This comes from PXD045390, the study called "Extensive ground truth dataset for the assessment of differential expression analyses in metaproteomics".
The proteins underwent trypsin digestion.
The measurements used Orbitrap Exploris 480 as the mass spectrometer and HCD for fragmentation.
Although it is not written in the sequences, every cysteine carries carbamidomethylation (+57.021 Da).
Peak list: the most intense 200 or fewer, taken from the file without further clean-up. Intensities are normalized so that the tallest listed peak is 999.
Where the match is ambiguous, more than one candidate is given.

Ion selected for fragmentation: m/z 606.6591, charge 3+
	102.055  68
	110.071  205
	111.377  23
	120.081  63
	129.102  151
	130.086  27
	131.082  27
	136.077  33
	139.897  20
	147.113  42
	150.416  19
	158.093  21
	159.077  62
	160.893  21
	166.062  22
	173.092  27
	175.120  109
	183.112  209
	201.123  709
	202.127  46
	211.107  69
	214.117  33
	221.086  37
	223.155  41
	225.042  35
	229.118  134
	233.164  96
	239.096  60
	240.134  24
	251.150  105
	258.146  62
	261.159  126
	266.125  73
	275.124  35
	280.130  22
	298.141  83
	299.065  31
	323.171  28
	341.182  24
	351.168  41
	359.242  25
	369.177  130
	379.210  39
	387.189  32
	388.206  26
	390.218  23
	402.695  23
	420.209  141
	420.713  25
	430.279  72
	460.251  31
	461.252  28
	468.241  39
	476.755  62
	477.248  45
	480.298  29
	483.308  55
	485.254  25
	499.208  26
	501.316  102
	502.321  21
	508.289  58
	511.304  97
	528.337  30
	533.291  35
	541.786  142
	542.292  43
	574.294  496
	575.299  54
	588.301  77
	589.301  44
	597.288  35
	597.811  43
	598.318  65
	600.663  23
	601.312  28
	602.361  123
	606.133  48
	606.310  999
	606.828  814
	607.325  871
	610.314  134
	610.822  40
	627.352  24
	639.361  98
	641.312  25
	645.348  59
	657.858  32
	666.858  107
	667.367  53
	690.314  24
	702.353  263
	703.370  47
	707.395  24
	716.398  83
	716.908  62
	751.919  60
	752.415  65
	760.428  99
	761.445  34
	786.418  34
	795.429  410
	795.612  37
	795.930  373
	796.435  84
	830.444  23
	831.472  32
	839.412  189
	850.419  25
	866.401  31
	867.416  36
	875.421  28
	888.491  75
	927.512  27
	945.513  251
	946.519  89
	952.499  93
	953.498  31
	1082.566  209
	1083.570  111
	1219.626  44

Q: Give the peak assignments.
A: 201.123: a_2, 795.429: y_17++, 795.930: y_17++ iso1, 945.513: y_11, 1082.566: y_12, 110.071: immonium H, 541.786: y_12++, 610.314: y_13++, 229.118: b_2, 369.177: b_4-H2O, 602.361: y_6, 1083.570: y_12 iso1, 175.120: y_1, 666.858: y_14++, 251.150: internal-IH, 501.316: y_5, 760.428: y_8, 946.519: y_11 iso1, 796.435: y_17++ iso2, 716.398: y_15++, 298.141: b_3-H2O, 888.491: y_10, 430.279: y_4, 211.107: b_2-H2O, 102.055: a_1, 752.415: y_16++ iso1, 258.146: internal-VSA, 159.077: internal-SA, 751.919: y_16++, 202.127: a_2 iso1, 1219.626: y_13, 542.292: y_12++ iso1, 223.155: internal-IH-CO, 468.241: b_5-H2O, 275.124: internal-HH, 786.418: y_17-H2O++, 214.117: internal-AAA, 657.858: y_14-H2O++, 387.189: b_4, 831.472: y_9, 601.312: y_13-H2O++, 927.512: y_11-H2O, 131.082: internal-SA-CO, 173.092: internal-TA, 359.242: y_3, 485.254: b_10-H2O++, 240.134: internal-VSA-H2O, 707.395: y_15-H2O++, 600.663: prec-H2O+++, 158.093: y_1-NH3, 502.321: y_5 iso1

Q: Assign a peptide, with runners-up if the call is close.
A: EVSAVIHHGGAGTTAAALR 0.99
Probably co-isolated: FLLHQPSGGTR (2+), giving 261.159: b_2, 511.304: b_4, 574.294: y_6, 639.361: b_5, 702.353: y_7, 839.412: y_8, 952.499: y_9